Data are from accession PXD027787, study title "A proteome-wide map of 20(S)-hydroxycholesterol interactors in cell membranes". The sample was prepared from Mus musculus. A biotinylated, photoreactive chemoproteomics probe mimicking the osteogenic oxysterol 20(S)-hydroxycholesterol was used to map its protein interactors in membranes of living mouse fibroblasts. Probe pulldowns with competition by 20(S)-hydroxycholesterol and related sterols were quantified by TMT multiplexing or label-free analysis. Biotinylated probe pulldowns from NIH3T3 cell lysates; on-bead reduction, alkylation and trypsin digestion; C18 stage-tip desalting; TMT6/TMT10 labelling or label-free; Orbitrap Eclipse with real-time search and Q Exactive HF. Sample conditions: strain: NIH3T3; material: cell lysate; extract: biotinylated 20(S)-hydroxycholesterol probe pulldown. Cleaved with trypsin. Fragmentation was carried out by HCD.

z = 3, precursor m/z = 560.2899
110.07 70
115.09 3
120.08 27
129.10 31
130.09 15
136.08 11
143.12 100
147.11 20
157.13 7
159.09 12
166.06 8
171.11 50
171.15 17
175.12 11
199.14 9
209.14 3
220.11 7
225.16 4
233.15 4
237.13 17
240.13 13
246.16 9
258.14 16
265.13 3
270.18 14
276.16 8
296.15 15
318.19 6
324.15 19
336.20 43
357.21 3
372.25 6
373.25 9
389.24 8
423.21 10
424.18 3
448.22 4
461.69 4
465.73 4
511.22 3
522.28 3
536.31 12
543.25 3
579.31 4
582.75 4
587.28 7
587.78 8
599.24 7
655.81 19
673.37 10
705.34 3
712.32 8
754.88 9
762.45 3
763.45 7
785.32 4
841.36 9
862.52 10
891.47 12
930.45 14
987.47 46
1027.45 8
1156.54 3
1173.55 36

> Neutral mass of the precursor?
Multiplying (m/z − 1.00728) by 3 gives a neutral mass of 1677.848 Da.

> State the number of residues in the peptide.
It contains 14 residues.

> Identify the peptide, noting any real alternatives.
* AVVVHWGPC[Carbamidomethyl]HFLEK (0.99)

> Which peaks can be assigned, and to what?
110.07,imm(H)
120.08,imm(F)
129.10,y1-H2O
130.09,y1-NH3
143.12,a2
147.11,y1
159.09,imm(W)
171.11,b2
171.15,int. VV-CO
199.14,int. VV
209.14,int. VH-CO
237.13,int. VH
258.14,y2-H2O
270.18,b3
276.16,y2
296.15,int. HW-CO
324.15,int. HW
336.20,int. VVH
389.24,y3
423.21,int. VHW
465.73,y7++
522.28,int. VVHW
536.31,y4
587.28,y9++
587.78,y9++ isotope
655.81,y10++
673.37,y5
705.34,y11++
754.88,y12++
930.45,y7
987.47,y8
1173.55,y9